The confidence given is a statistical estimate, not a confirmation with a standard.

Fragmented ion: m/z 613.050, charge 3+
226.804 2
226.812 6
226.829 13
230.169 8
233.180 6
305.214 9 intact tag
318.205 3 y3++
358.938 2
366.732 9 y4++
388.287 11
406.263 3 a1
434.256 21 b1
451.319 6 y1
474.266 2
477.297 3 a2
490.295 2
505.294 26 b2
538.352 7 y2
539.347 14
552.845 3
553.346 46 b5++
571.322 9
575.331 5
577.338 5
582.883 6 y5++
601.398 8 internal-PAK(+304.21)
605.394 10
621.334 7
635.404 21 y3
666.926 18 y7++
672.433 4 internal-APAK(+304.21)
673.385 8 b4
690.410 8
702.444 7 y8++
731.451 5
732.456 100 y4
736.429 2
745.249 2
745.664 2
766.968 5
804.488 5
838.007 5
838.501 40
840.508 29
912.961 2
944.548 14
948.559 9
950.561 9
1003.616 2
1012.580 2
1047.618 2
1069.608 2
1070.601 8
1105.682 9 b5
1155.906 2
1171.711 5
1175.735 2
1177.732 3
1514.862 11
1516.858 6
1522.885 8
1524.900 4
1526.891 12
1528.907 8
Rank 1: (+304.21)-EAPAK(+304.21)PPSK(+304.21)
Probability: 99%
Alternatives: none close
Modifications: a TMTpro tag on the N-terminus, a TMTpro tag on K5 and a TMTpro tag on K9 | Calculated monoisotopic mass: 1836.1291 Da | Backbone bonds with an ion: 7 of 8 | Protein: Putative pilus assembly transmembrane protein (PilQ, Q6MRH2) | Location: 266-274 | Protein's organism: Bdellovibrio bacteriovorus

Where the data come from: Derived from Bdellovibrio bacteriovorus HD100. The sample: strain: HD100 and K-12 MG1655; material: cell pellet; genotype: wild type; medium: Ca/HEPES buffer. enzyme=trypsin. Run on Orbitrap Fusion Lumos.